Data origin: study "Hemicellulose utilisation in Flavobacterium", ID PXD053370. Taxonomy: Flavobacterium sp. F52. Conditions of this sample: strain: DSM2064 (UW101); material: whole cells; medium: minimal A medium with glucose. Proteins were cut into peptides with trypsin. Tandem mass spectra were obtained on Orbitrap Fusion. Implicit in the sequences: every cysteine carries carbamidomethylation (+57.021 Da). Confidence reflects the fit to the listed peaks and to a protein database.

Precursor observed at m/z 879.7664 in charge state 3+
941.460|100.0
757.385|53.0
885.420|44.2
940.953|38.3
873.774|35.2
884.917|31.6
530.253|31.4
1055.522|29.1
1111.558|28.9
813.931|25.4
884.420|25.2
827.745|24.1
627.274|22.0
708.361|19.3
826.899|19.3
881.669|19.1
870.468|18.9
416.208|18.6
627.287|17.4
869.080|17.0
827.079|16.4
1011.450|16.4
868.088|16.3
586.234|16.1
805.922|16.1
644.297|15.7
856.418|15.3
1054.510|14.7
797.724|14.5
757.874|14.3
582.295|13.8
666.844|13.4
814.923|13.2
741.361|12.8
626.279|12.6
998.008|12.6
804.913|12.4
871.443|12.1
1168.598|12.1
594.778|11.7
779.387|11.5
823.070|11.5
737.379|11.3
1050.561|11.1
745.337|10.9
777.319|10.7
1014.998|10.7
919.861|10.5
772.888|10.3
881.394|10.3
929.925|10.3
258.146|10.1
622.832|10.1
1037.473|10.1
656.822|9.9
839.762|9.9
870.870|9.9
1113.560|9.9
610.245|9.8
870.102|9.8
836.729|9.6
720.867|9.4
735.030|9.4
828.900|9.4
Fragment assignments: 708.36 y6, 1011.45 y9, 826.90 y15(2+), 884.42 y16(2+), 940.95 y17(2+), 1054.51 y19(2+), 1111.56 y20(2+), 827.08 y23(3+), 416.21 b5, 530.25 b6, 644.30 b7, 757.39 b8, 870.47 b9, 813.93 b16(2+), 871.44 b17(2+), 1015.00 b20(2+), 626.28 b7-H2O, 627.27 b7-NH3, 804.91 b16-H2O(2+), 873.77 prec-H2O(3+), 884.92 y16(2+) 13C, 885.42 y16(2+) 13C2
Best hit: ASGSLNNILDTNKGQIN[Deamidated]GMVSNFNK
Match probability: 85%
Could also be: anything else, probability 15%
Modified residues: deamidation on N17
Calculated monoisotopic mass: 2636.2864 Da
Mass error: -3.4 ppm
Matched intensity: 46%
Cleavages seen: 11 of 24
Precursor neutral mass: 2636.277 Da
Residues whose order the peaks leave open: A1-S2, G3-L5, T11-I16, G18-M19, S21-K25